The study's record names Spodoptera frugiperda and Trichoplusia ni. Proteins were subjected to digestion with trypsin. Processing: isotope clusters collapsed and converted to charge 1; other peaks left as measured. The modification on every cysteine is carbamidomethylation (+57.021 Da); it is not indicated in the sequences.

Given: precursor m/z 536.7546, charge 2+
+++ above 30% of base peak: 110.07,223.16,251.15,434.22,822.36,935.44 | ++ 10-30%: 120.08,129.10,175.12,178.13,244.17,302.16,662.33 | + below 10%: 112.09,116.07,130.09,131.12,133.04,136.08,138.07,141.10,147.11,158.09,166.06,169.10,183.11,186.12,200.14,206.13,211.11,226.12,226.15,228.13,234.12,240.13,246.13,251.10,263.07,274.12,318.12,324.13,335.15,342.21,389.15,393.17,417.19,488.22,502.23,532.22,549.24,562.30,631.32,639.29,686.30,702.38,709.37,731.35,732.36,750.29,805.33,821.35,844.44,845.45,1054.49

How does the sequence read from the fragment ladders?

The 2+ precursor at m/z 536.7546 corresponds to a neutral mass of 1071.495 Da.

Reading from the C-terminal end, the y series starts at water plus a proton (19.018):
y1 175.12: +156.10 = R
y2 335.15: +160.03 = C(+57.02)
y3 434.22: +99.07 = V
y4 549.24: +115.02 = D
y5 662.33: +113.09 = L/I
y6 822.36: +160.03 = C(+57.02)
y7 935.44: +113.08 = L/I
Gap between the last y ion and the whole peptide (MH+): 137.06 = H

b ladder as read from the N-terminus, with a proton (1.007) as the base:
b2 251.15: +250.14 = a gap that may be H + L/I (this step gives no order)
b ion 639.29: +388.14 = a stretch that the mass alone does not identify
Remainder from the last b ion to MH+ minus water: 415.20 = a stretch that the mass alone does not identify

Answer: the peptide is HLCIDVCR, with calculated mass 1071.495 Da. Telling L from I takes more than these masses.

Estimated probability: 99%
Fragment ions: 110.07 is imm. H | 223.16 is a2 | 822.36 is y6 | 251.15 is b2 | 935.44 is y7 | 434.22 is y3 | 175.12 is y1 | 662.33 is y5 | 318.12 is y2-NH3 | 389.15 is internal CID | 549.24 is y4 | 274.12 is internal LC | 133.04 is imm. C(cam) | 246.13 is internal LC-CO | 805.33 is y6-NH3 | 158.09 is y1-NH3 | 639.29 is b5 | 335.15 is y2 | 488.22 is internal CIDV | 417.19 is y3-NH3 | 393.17 is b3-H2O | 112.09 is imm. R-NH3 | 532.22 is y4-NH3 | 502.23 is internal LCID